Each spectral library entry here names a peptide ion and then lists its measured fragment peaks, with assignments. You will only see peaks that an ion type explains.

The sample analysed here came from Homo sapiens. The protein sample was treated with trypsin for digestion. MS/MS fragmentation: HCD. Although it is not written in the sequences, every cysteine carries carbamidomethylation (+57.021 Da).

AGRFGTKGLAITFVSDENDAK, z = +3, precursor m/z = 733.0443
(101.071, 26) (a2)
(102.055, 19) (imm(E))
(120.080, 43) (imm(F))
(129.066, 6) (b2)
(129.102, 100) (y1-H2O)
(130.086, 14) (y1-NH3)
(147.112, 16) (y1)
(200.138, 6) (y2-H2O)
(201.123, 13) (y2-NH3)
(218.148, 6) (y2)
(242.149, 13) (int. GLA)
(444.751, 5) (b9++)
(447.217, 4) (y4)
(480.273, 6) (b10++)
(536.814, 5) (b11++)
(718.396, 5) (b7)
(778.317, 24) (y7)
(877.379, 24) (y8)
(1024.450, 20) (y9)
(1125.501, 31) (y10)
(1238.569, 6) (y11)
Certainty: near certain, 99%

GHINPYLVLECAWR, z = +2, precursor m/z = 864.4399
(167.093, 10) (a2)
(175.119, 8) (y1)
(185.165, 4) (int. LV-CO)
(195.088, 100) (b2)
(213.161, 4) (int. LV)
(308.172, 40) (b3)
(422.214, 36) (b4)
(592.261, 7) (y4)
(834.383, 8) (y6)
(933.450, 17) (y7)
(1046.553, 9) (y8)
(1306.661, 66) (y10)
(1420.715, 41) (y11)
(1533.792, 18) (y12)
(1534.800, 22) (y12 iso1)
Certainty: near certain, 99%